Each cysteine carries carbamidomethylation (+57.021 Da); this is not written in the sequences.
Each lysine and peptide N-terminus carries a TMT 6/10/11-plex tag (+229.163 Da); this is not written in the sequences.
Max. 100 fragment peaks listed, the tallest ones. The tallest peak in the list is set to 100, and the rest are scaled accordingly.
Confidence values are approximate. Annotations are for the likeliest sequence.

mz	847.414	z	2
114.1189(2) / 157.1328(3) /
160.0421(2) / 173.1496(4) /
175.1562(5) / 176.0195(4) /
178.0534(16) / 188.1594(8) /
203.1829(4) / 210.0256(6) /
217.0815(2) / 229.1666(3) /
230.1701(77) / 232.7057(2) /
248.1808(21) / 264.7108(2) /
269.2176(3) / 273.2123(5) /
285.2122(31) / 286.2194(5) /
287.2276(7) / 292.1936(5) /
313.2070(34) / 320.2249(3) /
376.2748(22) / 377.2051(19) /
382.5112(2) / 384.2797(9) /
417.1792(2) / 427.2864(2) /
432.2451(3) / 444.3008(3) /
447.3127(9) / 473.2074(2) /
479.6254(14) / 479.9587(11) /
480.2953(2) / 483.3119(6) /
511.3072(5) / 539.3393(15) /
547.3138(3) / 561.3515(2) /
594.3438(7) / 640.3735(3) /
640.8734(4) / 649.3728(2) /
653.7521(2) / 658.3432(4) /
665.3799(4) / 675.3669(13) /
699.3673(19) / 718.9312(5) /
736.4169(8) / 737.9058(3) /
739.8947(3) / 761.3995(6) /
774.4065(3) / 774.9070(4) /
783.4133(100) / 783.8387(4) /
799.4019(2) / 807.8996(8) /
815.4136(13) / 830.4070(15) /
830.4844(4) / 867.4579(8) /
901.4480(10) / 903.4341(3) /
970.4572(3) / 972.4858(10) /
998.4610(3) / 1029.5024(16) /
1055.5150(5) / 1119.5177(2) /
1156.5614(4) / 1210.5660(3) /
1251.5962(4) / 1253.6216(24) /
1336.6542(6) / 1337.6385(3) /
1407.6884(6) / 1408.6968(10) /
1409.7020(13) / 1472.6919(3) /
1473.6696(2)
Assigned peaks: y1 = 376.27; y2 = 539.34; y3 = 699.37; y4 = 830.41; y5 = 901.45; y6 = 972.49; y7 = 1119.52; b1 = 377.21; y7-CH4SO = 1055.52; y8-CH4SO = 1156.56; y9-CH4SO = 1253.62; b3-CH4SO = 511.31; b4-CH4SO = 658.34; a3 = 547.31; prec-CH4SO²⁺ = 815.41; intact tag = 230.17
Proposed peptide: M(+15.99)PTM(+15.99)AAMCYK
Conf.: 99%
PTMs: oxidation on M1 and oxidation on M4
Calculated monoisotopic mass: 1692.8113 Da
Cleavages seen: 8 of 9
Measured neutral mass: 1692.813 Da
Stretches of unproven order: P2-T3

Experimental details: The protein sample was treated with trypsin for digestion.